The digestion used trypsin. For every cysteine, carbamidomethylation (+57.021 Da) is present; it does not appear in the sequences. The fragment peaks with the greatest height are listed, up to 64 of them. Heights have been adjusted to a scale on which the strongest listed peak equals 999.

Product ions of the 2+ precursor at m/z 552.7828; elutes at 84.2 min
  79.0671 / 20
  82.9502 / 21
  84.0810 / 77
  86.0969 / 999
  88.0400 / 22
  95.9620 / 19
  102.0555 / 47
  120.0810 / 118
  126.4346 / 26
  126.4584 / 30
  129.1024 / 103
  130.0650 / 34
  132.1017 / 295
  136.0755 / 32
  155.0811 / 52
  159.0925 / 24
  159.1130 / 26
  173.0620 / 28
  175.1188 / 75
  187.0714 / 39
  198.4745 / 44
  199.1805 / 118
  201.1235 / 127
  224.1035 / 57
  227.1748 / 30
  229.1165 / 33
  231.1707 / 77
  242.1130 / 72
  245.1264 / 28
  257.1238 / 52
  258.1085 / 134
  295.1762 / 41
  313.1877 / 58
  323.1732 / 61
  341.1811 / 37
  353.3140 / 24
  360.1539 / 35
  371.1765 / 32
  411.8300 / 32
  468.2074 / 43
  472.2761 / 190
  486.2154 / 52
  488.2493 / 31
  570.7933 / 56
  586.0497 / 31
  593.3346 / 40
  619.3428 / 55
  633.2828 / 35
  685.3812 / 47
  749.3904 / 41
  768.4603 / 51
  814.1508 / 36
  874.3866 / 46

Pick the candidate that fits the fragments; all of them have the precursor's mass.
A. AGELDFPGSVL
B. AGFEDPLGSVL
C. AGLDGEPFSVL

AGELDFPGSVL, labeled A. Matches (b and y ions) = 8 for A, 3 for B and 3 for C.

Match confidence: high
Peak assignments: 86.10 is immonium L/I, 132.10 is y1, 472.28 is y5, 258.11 is b3, 201.12 is LD-CO internal, 120.08 is immonium F, 231.17 is y2, 242.11 is PGS internal, 224.10 is PGS-H2O internal, 619.34 is y6, 486.22 is b5, 155.08 is PG internal, 102.06 is immonium E, 874.39 is b9, 468.21 is b5-H2O, 187.07 is GE internal, 341.18 is PGSV internal, 633.28 is b6, 360.15 is DFP internal, 229.12 is LD internal, 245.13 is FP internal, 88.04 is immonium D